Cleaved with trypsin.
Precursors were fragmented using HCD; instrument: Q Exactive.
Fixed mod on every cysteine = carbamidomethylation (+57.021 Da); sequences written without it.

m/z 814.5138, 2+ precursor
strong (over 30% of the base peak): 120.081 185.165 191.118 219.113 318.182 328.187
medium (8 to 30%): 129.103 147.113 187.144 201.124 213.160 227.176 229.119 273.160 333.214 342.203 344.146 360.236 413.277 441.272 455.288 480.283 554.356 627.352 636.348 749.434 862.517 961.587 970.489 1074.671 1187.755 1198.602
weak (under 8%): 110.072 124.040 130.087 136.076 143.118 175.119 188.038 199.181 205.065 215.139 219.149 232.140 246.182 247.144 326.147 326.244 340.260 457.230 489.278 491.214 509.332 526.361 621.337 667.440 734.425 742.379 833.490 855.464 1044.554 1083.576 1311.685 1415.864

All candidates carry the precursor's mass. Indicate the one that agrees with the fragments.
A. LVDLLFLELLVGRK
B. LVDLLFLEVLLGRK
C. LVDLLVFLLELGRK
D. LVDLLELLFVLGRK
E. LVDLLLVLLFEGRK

(E)

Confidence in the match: 0.99
Marked peaks: 147.11 y1, 360.24 y3, 489.28 y4, 636.35 y5, 749.43 y6, 862.52 y7, 961.59 y8, 1074.67 y9, 1187.76 y10, 1415.86 y12, 213.16 b2, 328.19 b3, 441.27 b4, 554.36 b5, 667.44 b6, 129.10 y1-H2O, 130.09 y1-NH3, 185.17 a2, 413.28 a4, 526.36 a5, 326.24 int LLV, 340.26 int LLL, 342.20 int DLL, 455.29 int DLLL, 120.08 F immonium
Another precursor seems to contribute: AFVLDIDLDFFSVK, charge 2, m/z 814.94; its peaks: 219.11 b2, 246.18 y2, 318.18 b3, 333.21 y3, 480.28 y4, 627.35 y5, 742.38 y6, 855.46 y7, 970.49 y8, 1083.58 y9, 1198.60 y10, 1311.69 y11